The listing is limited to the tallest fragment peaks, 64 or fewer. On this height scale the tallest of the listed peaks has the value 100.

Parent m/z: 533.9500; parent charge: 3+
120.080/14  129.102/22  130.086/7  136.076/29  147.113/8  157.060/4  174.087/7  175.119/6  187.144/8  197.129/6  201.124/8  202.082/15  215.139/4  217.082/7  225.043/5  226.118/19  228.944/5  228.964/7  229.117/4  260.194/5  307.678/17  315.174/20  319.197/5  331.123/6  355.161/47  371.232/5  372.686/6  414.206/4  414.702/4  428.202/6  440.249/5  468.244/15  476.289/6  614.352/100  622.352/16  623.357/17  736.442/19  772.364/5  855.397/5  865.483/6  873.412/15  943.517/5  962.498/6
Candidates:
#1 HKDYIDTIPQEIK, 0.99
Formula: C72H114N18O23 | Intensity explained: 56% | Bonds covered: 6 of 12 | Protein's organism: Caenorhabditis elegans
Annotated peaks: 129.102 -> y1-H2O, 130.086 -> y1-NH3, 136.076 -> Imm-Y, 147.113 -> y1, 260.194 -> y2, 307.678 -> y5 2+, 355.161 -> PQE internal, 371.232 -> y3-H2O, 428.202 -> b7-H2O 2+, 440.249 -> TIPQ internal, 468.244 -> IPQE internal, 614.352 -> y5, 772.364 -> b6, 855.397 -> b7-H2O, 873.412 -> b7, 943.517 -> y8

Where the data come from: organism=Caenorhabditis elegans. Conditions of this sample: material: whole animals, neuronal proteins labelled by TurboID; genotype: pkc-1(nj3) loss of function; pan-neuronal TurboID; time: young adult; extract: streptavidin-enriched proteins, total peptides. Protease for the digest: trypsin. Mass spectrometer Q Exactive HF, fragmentation HCD.